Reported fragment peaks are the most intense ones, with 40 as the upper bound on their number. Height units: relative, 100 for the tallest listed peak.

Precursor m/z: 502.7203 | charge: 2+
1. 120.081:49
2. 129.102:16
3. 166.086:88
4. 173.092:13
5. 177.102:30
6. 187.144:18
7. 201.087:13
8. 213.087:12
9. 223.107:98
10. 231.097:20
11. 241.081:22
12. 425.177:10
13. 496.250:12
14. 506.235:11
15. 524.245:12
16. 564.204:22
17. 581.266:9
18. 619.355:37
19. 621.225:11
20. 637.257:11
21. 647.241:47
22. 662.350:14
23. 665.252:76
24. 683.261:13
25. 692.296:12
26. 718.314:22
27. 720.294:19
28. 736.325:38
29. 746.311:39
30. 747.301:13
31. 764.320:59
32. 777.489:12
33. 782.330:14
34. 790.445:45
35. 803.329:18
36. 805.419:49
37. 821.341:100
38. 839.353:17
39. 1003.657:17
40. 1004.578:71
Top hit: EEADHTVGF
Conf.: probable, 90%
Molecular formula: C43H61N11O17; Theoretical neutral mass: 1003.4247 Da; Explained intensity: 51%; Bonds covered: 3 of 8; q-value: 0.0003; Protein match: Nucleoporin NUP188 (NUP188, Q5SRE5); Position in protein: 1447-1455; Neutral mass: 1003.426 Da; Residues the ladder does not order: E1-T6
Labelled peaks: y1 +F at 166.086, y2 +G at 223.107, b6 at 683.261, b7 +V at 782.330, b8 +G at 839.353, b2-H2O at 241.081, b5-H2O at 564.204, b6-H2O at 665.252, b7-H2O at 764.320, b8-H2O at 821.341, a2 at 231.097, int EA-CO at 173.092, int EA at 201.087, int ADHT at 425.177, Imm-F at 120.081

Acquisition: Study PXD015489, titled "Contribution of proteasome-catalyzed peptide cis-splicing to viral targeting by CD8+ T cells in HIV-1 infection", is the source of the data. The sample was sourced from Homo sapiens. Sample conditions: strain: C8166; material: T cell line cells; treatment: uninfected; extract: HLA class I-bound peptides (W6/32 immunoprecipitation). Peptides analyzed as is, no protease digest. Instrument used: Orbitrap Fusion Lumos.